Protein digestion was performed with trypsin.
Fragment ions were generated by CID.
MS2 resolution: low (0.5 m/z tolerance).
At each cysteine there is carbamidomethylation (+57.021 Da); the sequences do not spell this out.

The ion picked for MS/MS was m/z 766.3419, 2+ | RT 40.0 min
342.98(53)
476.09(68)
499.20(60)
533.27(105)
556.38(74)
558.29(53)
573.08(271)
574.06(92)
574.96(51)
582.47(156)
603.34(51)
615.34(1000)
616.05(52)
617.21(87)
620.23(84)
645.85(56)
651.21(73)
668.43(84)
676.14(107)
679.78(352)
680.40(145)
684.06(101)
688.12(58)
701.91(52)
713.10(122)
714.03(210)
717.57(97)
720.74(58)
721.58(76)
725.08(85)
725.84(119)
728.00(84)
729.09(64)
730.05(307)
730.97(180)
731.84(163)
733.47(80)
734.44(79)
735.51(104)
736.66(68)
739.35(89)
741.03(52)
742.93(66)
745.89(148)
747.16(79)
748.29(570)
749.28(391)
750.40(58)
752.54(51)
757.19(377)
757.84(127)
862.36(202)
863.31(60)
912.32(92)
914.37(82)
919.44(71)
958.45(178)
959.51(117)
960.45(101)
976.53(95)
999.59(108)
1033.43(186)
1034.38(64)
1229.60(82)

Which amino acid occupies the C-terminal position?
That is arginine (R).

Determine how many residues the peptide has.
The peptide is 17 residues long.

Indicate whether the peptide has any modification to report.
Yes, record acetylation on the N-terminus.

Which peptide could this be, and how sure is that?
1. (ac)-MEPVGGGGGGASSAAER	high

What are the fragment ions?
615.34 is y15^2+, 748.29 is y8, 757.19 is precursor-18^2+, 679.78 is y16^2+, 862.36 is y10, 1033.43 is y13, 958.45 is y12-18, 959.51 is y12-18 13C, 533.27 is y5, 976.53 is y12, 912.32 is b11, 620.23 is y6, 1229.60 is y15, 919.44 is y11, 1034.38 is y13 13C, 863.31 is y10 13C, 499.20 is b4, 603.34 is y6-17

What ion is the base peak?
The peak at m/z 615.34 comes from y15^2+, that is, the last 15 residues (PVGGGGGGASSAAER), charge 2+.

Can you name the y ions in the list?
y5, y6, y8, y10, y11, y12, y13, y15 and y16.

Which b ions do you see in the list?
b4 and b11.